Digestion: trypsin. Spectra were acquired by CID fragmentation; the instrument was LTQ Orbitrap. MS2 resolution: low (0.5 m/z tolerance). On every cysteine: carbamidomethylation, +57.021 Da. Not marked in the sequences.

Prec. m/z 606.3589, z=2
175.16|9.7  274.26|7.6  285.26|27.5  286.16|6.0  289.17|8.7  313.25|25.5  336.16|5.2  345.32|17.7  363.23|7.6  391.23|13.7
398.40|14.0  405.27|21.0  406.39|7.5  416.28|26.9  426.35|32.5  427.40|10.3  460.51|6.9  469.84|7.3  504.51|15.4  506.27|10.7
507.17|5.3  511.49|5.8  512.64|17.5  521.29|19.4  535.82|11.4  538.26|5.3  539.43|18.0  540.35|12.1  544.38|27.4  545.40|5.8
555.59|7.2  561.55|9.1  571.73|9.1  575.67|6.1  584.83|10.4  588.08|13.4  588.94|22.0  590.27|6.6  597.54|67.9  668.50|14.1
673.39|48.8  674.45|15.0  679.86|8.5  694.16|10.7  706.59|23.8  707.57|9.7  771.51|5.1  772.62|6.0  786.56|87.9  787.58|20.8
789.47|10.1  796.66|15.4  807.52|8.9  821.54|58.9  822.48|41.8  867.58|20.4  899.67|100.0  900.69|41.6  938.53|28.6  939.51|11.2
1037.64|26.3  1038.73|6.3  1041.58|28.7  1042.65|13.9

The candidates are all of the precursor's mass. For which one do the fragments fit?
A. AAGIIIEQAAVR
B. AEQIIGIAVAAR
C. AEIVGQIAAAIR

A - AAGIIIEQAAVR. Compare the matched b and y ions: 17 for A, 6 for B and 4 for C.

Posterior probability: 99%
Annotation: 175.16 (y(1) +R), 274.26 (y(2) +V), 345.32 (y(3) +A), 416.28 (y(4) +A), 544.38 (y(5) +Q), 673.39 (y(6) +E), 786.56 (y(7) +I), 899.67 (y(8) +I), 313.25 (b(4)), 426.35 (b(5) +I), 539.43 (b(6) +I), 668.50 (b(7) +E), 796.66 (b(8) +Q), 867.58 (b(9) +A), 938.53 (b(10) +A), 1037.64 (b(11) +V), 285.26 (a(4)), 511.49 (a(6)), 398.40 (a(5) or y(4)-18), 597.54 (precursor-18^2), 427.40 (b(5) iso1), 545.40 (y(5) iso1), 674.45 (y(6) iso1), 787.58 (y(7) iso1), 900.69 (y(8) iso1), 939.51 (b(10) iso1), 1038.73 (b(11) iso1)